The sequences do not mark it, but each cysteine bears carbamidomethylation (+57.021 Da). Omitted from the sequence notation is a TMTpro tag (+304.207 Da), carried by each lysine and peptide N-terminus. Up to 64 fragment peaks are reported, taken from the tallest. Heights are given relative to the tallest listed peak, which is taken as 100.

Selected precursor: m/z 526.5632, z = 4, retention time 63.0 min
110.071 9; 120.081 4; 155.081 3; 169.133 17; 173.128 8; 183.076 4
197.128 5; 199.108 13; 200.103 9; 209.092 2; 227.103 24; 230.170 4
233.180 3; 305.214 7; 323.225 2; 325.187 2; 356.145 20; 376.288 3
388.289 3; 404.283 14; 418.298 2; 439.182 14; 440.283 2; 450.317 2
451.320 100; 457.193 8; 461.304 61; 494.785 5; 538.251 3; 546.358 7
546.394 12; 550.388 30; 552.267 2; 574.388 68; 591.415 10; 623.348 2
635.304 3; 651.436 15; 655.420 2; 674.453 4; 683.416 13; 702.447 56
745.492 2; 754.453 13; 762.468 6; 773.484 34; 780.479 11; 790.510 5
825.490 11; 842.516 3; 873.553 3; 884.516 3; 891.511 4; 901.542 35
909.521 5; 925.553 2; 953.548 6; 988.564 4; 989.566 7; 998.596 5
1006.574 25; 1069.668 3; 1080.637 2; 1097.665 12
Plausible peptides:
#1 VGLQAQPVPEETVK, probability 0.99
Modifications: only the fixed ones
Calculated monoisotopic mass: 2102.2233 Da
Mass error: +0.2 ppm
Explained intensity: 81%
Bond coverage: 13 of 13
Observed mass: 2102.224 Da
Residues whose order the peaks leave open: none
Annotation:
internal-PV-CO: 169.13
internal-PV: 197.13
internal-PE-CO: 199.11
internal-QA: 200.10
internal-PE-H2O: 209.09
internal-PE: 227.10
whole tag: 305.21
internal-QPV: 325.19
internal-PEE: 356.15
a1: 376.29
b1: 404.28
y1: 451.32
internal-PEET: 457.19
b2: 461.30
y6-H2O²⁺: 494.79
a3: 546.39
y2: 550.39
internal-PVPEE: 552.27
b3: 574.39
y3: 651.44
a4: 674.45
b4: 702.45
a5: 745.49
y4-H2O: 762.47
b5: 773.48
y4: 780.48
a6: 873.55
b6-NH3: 884.52
y5-H2O: 891.51
b6: 901.54
y5: 909.52
y6-H2O: 988.56
b7: 998.60
y6: 1006.57
a8: 1069.67
b8-NH3: 1080.64
b8: 1097.67

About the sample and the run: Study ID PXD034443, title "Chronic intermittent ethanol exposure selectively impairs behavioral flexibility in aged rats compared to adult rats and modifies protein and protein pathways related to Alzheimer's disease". The sample is from Rattus norvegicus. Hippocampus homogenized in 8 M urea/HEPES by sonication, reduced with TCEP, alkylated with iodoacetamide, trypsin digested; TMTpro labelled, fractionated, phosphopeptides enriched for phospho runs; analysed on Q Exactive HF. For digestion, trypsin was used. The spectra were recorded on Q Exactive HF.